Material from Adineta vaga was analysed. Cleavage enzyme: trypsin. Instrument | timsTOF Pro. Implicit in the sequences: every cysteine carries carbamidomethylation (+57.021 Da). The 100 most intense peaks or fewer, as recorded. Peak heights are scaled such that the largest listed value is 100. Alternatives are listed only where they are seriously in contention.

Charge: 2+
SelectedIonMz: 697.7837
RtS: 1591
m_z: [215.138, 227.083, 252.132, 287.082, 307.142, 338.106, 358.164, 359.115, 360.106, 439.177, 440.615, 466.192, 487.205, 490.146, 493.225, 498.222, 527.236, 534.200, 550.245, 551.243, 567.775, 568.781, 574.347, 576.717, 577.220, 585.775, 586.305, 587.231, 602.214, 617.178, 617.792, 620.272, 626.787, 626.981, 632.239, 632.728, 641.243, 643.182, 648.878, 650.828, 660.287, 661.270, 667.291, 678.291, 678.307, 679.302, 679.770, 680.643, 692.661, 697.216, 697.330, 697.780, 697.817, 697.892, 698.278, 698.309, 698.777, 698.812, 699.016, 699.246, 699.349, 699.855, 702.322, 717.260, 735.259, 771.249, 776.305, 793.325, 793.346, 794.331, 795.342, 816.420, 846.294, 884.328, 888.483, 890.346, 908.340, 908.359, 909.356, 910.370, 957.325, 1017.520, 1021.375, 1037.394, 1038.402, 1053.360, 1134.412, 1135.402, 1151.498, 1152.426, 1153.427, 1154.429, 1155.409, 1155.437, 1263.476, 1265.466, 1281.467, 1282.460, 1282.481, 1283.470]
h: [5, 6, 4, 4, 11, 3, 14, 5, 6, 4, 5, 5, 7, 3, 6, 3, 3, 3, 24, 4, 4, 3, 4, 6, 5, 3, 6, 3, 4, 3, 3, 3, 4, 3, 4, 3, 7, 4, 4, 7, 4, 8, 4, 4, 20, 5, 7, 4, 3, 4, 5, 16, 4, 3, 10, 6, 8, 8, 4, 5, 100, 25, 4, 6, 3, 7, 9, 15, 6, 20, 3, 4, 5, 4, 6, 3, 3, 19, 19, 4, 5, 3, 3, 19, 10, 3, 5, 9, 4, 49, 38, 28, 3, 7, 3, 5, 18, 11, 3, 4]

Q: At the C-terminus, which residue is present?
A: Lysine (K).

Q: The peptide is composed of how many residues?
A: 11 residues.

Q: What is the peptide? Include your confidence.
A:
1. LEDEDDQGWCK (confidence 99%)

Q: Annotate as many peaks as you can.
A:
a2	215.138
y2	307.142
b3	358.164
internal DED	360.106
b4	487.205
y3	493.225
y4	550.245
y4 isotope	551.243
y9^2	576.717
y9^2 isotope	577.220
y10-18^2	632.239
y10-17^2	632.728
y10^2	641.243
y5-17	661.270
y5	678.307
p^2	697.780
p^2 isotope	698.278
p^2 2nd isotope	698.777
b6	717.260
y6-17	776.305
y6	793.325
b8-18	884.328
y7-18	890.346
y7	908.359
y7 isotope	909.356
y8	1037.394
y8 isotope	1038.402
y9-18	1134.412
y9-17	1135.402
y9	1152.426
y9 isotope	1153.427
y9 2nd isotope	1154.429
y9 3rd isotope	1155.437
y10-18	1263.476
y10	1281.467
y10 isotope	1282.460
y10 isotope	1282.481
y10 2nd isotope	1283.470